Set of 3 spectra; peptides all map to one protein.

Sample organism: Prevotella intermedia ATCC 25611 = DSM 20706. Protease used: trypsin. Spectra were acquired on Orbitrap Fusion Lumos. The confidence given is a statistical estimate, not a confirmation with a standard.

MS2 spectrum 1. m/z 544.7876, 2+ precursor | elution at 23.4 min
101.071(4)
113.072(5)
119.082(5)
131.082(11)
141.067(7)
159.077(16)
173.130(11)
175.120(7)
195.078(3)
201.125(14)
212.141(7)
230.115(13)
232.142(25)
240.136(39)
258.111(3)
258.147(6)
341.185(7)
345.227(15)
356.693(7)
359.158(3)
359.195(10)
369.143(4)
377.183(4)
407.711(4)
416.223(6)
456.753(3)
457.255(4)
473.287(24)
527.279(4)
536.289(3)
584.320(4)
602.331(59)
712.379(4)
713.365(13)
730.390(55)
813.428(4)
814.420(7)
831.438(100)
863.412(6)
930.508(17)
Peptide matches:
1) GTVTQEQLGR [0.99]
Matched peaks:
y1 175.120
y2 232.142
y3 345.227
y4 473.287
y5 602.331
y6 730.390
y7 831.438
y7++ 416.223
y8 930.508
b2 159.077
b3 258.147
b4 359.195
y5-H2O 584.320
y6-H2O 712.379
y6-NH3 713.365
y6-H2O++ 356.693
y7-H2O 813.428
y7-NH3++ 407.711
y8-H2O++ 456.753
b2-H2O 141.067
b3-H2O 240.136
b4-H2O 341.185
a2 131.082
TV-CO internal 173.130
TV internal 201.125
TQ internal 230.115
QE internal 258.111
TQE internal 359.158
Q immonium 101.071

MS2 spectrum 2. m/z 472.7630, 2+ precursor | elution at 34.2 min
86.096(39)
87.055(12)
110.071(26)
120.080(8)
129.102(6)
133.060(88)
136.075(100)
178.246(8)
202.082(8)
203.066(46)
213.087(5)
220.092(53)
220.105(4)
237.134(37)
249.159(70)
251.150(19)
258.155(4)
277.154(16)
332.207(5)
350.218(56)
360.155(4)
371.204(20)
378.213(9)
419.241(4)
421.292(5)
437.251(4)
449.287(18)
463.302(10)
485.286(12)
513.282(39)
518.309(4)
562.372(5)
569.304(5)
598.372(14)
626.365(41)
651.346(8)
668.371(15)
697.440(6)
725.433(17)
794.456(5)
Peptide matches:
1) YIVHLVSN [0.99]
Matched peaks:
y1 133.060
y2 220.092
y5 569.304
y6 668.371
b2 277.154
b4 513.282
b5 626.365
b6 725.433
y2-H2O 202.082
y2-NH3 203.066
y6-NH3 651.346
b7-H2O 794.456
a2 249.159
a4 485.286
a5 598.372
a6 697.440
VH internal 237.134
HL internal 251.150
IVH internal 350.218
HLVS internal 437.251
VHLV internal 449.287
IVHL internal 463.302
L/I immonium 86.096
N immonium 87.055
H immonium 110.071
Y immonium 136.075

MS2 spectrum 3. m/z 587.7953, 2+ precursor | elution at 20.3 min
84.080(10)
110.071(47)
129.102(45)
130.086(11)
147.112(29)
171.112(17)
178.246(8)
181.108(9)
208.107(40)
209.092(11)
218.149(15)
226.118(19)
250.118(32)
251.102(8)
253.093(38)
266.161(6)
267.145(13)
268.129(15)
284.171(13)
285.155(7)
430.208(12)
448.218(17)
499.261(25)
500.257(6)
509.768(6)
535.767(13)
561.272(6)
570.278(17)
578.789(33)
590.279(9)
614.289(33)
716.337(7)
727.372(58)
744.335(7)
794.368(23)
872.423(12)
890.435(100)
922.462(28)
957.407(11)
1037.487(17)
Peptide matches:
1) [+42.0106]-NKYIDGSAHK [0.90]
Matched peaks:
y1 147.112
y2 284.171
y5 499.261
y6 614.289
y7 727.372
y8 890.435
y9++ 509.768
b2 285.155
b3 448.218
y1-H2O 129.102
y1-NH3 130.086
y2-H2O 266.161
y8-H2O 872.423
b2-H2O 267.145
b2-NH3 268.129
b3-H2O 430.208
precursor-H2O++ 578.789
K-NH3 immonium 84.080
H immonium 110.071

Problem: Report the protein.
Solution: RagB/SusD family nutrient uptake outer membrane protein (CUB97_06185, A0A2M8M9H4).

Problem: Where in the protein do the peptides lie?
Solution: GTVTQEQLGR (33-42), YIVHLVSN (225-232), NKYIDGSAHK (365-374).

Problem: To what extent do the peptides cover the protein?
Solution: They account for 28 of the protein's 539 residues (5%).